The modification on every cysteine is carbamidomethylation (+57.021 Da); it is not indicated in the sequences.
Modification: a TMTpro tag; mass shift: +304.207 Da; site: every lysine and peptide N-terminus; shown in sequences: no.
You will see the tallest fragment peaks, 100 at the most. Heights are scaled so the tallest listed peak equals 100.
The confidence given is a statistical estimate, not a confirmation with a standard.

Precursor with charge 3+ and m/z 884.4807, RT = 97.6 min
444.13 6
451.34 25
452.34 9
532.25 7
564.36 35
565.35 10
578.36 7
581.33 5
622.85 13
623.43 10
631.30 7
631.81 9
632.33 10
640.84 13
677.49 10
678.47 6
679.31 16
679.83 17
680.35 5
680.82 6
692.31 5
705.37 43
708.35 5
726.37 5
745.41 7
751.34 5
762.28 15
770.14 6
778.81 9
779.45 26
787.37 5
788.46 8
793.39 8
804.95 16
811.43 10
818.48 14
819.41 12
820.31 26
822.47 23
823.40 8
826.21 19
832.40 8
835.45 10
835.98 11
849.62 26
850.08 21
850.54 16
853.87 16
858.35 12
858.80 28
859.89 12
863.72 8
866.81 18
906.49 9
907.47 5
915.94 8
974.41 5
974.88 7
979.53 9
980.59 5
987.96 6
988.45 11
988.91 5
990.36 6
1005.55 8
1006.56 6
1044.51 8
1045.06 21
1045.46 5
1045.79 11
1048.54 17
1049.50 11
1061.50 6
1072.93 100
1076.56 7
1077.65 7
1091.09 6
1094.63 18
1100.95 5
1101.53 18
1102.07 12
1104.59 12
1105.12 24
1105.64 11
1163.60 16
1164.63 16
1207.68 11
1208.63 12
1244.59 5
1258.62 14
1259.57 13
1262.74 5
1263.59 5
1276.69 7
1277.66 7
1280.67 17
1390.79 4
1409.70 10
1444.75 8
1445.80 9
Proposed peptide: SGEPFPEPISVGYM[Oxidation]YILK
Certainty: secure, 99%
Monoisotopic mass: 2650.4214 Da
Precursor mass error: -0.4 ppm
Bond coverage: 9 of 17
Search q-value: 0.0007
Fragment assignments: 451.34 [y1+], 452.34 [y1+ isotope], 564.36 [y2+], 565.35 [y2+ isotope], 578.36 [b3+], 677.49 [y3+], 822.47 [b5+], 823.40 [b5+ isotope], 906.49 [b14++ or y13-H2O++], 987.96 [b15++], 1044.51 [b16++], 1048.54 [b7+], 1049.50 [b7+ isotope], 1102.07 [y16++], 1207.68 [y7+], 1258.62 [b9+], 1259.57 [b9+ isotope], 1444.75 [b11+], 1445.80 [b11+ isotope]

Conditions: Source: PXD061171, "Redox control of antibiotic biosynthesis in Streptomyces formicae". Organism of origin: Streptomyces formicae. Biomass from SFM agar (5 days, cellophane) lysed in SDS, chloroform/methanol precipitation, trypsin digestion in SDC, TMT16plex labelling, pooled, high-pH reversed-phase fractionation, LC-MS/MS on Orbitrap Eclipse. Protease: trypsin. Recorded with CID fragmentation (instrument: Orbitrap Eclipse). MS2 resolution: low (0.5 m/z tolerance).